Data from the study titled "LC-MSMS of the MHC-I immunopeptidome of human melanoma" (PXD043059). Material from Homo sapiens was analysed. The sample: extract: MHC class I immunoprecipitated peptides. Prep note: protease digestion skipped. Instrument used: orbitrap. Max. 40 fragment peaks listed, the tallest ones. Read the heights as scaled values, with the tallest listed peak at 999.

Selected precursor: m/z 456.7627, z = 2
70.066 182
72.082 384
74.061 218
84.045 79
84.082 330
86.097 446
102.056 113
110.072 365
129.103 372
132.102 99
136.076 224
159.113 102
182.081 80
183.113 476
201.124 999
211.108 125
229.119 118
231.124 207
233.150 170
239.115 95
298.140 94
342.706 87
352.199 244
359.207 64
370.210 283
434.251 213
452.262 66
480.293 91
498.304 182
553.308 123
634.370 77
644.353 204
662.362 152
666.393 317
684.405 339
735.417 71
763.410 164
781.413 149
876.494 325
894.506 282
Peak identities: 132.102 y1 | 233.150 y2 | 370.210 y3 | 498.304 y4 | 684.405 y6 | 342.706 y6++ | 229.119 b2 | 352.199 y3-H2O | 480.293 y4-H2O | 666.393 y6-H2O | 211.108 b2-H2O | 298.140 b3-H2O | 662.362 b6-H2O | 763.410 b7-H2O | 102.056 a1 | 201.124 a2 | 239.115 internal-HT | 452.262 internal-SVKH | 72.082 imm. V | 74.061 imm. T | 84.045 imm. E-H2O | 84.082 imm. K-NH3 | 86.097 imm. L/I | 110.072 imm. H
Best match: EVSVKHTL (confidence 99%)
Modifications: none
Monoisotopic mass: 911.5076 Da
Intensity explained: 64%
Bonds covered: 5 of 7
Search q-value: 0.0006
Protein match: BBSome complex member BBS7 (BBS7, Q8IWZ6)
Position in protein: 599-606
Protein's organism: Homo sapiens
Order taken from the database: E1-V2, S3-V4